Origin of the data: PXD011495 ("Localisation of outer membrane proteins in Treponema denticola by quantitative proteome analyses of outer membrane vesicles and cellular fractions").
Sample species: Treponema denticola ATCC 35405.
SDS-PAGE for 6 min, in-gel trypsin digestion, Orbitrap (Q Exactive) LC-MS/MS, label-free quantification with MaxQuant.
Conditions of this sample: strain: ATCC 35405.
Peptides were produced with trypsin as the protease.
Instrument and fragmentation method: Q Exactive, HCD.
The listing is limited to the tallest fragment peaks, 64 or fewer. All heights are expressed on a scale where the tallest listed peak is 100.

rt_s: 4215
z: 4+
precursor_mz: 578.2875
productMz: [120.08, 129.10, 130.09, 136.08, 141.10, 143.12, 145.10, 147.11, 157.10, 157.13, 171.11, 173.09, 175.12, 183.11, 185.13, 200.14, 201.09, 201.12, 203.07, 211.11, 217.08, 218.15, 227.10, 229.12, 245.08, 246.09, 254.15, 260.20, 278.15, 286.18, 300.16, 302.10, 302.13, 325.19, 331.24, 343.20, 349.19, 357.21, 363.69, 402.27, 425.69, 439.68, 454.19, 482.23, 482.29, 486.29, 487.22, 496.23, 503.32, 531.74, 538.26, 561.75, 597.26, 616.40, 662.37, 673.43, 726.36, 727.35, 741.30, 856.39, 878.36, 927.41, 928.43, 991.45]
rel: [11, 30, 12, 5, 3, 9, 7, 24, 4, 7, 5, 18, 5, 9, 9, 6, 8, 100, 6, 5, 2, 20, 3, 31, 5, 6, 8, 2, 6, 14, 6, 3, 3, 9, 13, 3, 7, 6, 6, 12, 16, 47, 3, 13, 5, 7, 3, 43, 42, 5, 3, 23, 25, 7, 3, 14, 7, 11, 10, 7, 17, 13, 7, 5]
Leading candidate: MNAHSAEHLMAISDEGITALAK
ID confidence: firm
Lower-ranked matches: none
PTMs: none
Calculated monoisotopic mass: 2309.1144 Da
Precursor error: +2.8 ppm
Explained intensity: 74%
Taxon: Treponema denticola
Residues whose order the peaks leave open: M1-N2, A3-H4, S5-E7, I12-E15
Matched peaks: 147.11 = y1, 218.15 = y2, 331.24 = y3, 402.27 = y4, 503.32 = y5, 616.40 = y6, 673.43 = y7, 246.09 = b2, 454.19 = b4, 741.30 = b7, 878.36 = b8, 439.68 = b8(2+), 991.45 = b9, 496.23 = b9(2+), 561.75 = b10(2+), 597.26 = b11(2+), 129.10 = y1-18, 130.09 = y1-17, 200.14 = y2-18, 201.12 = y2-17, 486.29 = y5-17, 487.22 = b9-18(2+), 143.12 = internal GI-28, 145.10 = internal TA-28, 157.13 = internal AI-28, 171.11 = internal GI, 173.09 = internal TA, 185.13 = internal AI, 201.09 = internal AE, 203.07 = internal SD, 217.08 = internal DE-28, 245.08 = internal DE, 286.18 = internal ITA, 300.16 = internal EGI, 302.10 = internal DEG, 343.20 = internal GITA, 357.21 = internal TALA